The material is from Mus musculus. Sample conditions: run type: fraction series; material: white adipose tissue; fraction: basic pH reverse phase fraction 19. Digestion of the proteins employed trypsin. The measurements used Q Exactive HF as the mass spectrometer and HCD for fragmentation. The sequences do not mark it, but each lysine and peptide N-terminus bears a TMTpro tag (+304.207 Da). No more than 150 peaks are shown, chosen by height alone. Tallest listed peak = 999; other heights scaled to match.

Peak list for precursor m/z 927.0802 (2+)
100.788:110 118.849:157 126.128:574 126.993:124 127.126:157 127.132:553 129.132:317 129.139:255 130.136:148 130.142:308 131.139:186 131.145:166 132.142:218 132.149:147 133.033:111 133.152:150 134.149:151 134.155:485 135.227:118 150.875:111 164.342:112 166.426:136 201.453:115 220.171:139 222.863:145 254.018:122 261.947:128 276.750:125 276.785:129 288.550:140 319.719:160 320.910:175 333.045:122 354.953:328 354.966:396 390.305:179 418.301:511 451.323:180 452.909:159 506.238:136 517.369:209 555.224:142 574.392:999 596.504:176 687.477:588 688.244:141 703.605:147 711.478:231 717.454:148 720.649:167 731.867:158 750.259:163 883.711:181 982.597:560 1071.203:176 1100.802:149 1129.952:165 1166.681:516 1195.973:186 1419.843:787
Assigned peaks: 451.323 [y(1)], 711.478 [y(3)], 982.597 [y(6)], 1166.681 [y(8)], 418.301 [b(1)], 517.369 [b(2)], 574.392 [b(3)], 687.477 [b(4)], 390.305 [a(1)], 126.128 [tag reporter], 127.126 [tag reporter], 127.132 [tag reporter], 129.132 [tag reporter], 129.139 [tag reporter], 130.136 [tag reporter], 130.142 [tag reporter], 131.139 [tag reporter], 131.145 [tag reporter], 132.142 [tag reporter], 132.149 [tag reporter], 133.152 [tag reporter], 134.149 [tag reporter], 134.155 [tag reporter]
Sequence: IVGIPSPSSLFK [almost certain]
Modifications: only the fixed ones
Theoretical neutral mass: 1852.1319 Da
Precursor error: +7.5 ppm
Cleavages seen: 7 of 11
Source protein: FRY like transcription coactivator (Fryl, F8VQ05)